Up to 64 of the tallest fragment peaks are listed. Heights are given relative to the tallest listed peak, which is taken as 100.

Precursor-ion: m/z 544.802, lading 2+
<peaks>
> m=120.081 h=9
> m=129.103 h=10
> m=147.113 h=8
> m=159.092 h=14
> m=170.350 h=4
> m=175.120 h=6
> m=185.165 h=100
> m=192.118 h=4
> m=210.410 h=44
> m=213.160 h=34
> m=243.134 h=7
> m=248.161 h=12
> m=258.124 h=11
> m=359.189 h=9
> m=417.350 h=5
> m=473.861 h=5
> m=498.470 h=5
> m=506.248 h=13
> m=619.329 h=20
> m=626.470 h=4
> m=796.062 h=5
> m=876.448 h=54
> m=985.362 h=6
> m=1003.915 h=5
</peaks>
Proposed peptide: VIAWLEETK
Reliability: 99%
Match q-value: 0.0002; From protein: Leucine--tRNA ligase (leuS, P36430); Protein positions: 394-402; Taxon: Bacillus subtilis; Observed mass: 1087.589 Da
Ions assigned: {"a2+": 185.165, "y7+": 876.448, "b2+": 213.160, "y5+": 619.329, "imm(W)": 159.092, "y4+": 506.248, "y2+": 248.161, "internal AW": 258.124, "y1-H2O+": 129.103, "y3-H2O+": 359.189, "y1+": 147.113, "internal LE": 243.134}

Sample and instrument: Taxon: Bacillus subtilis subsp. subtilis str. 168. The sample: strain: 168. The proteins had been digested by trypsin. Data acquired on Q Exactive.